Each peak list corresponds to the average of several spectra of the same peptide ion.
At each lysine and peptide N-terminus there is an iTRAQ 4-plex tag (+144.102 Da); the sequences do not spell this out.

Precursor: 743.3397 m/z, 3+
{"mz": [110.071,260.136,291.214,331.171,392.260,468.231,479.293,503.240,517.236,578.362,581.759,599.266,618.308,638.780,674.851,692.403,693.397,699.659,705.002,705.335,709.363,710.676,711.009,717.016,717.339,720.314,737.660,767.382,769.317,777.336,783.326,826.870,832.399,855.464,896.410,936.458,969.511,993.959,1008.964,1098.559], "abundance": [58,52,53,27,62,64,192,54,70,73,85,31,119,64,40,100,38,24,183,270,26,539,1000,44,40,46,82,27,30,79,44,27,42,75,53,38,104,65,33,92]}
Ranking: {"DAHMNS[+79.9663]LHENYNVSTK": "99%"}
PTMs: phosphorylation on S6
Formula: C85[13C]6H143N26[15N]2O33PS
Calculated mass: 2226.9973 Da
Cleavages seen: 14 of 15
Order not fixed by the main ion series: N5-S6
Fragment annotation: 291.214 is y1 +K, 392.260 is y2 +T, 479.293 is y3 +S, 578.362 is y4 +V, 692.403 is y5 +N, 855.464 is y6 +Y, 969.511 is y7 +N, 1098.559 is y8 +E, 618.308 is y9²⁺ +H, 674.851 is y10²⁺ +L, 260.136 is b1 +D, 331.171 is b2 +A, 468.231 is b3 +H, 599.266 is b4 +M, 709.363 is y11-H3PO4²⁺, 710.676 is precursor-H3PO4³⁺, 737.660 is precursor-NH3³⁺, 110.071 is Imm-H, 693.397 is y5+i, 711.009 is precursor-H3PO4³⁺+i

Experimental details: Species of origin: Plasmodium falciparum. Frag. method: HCD.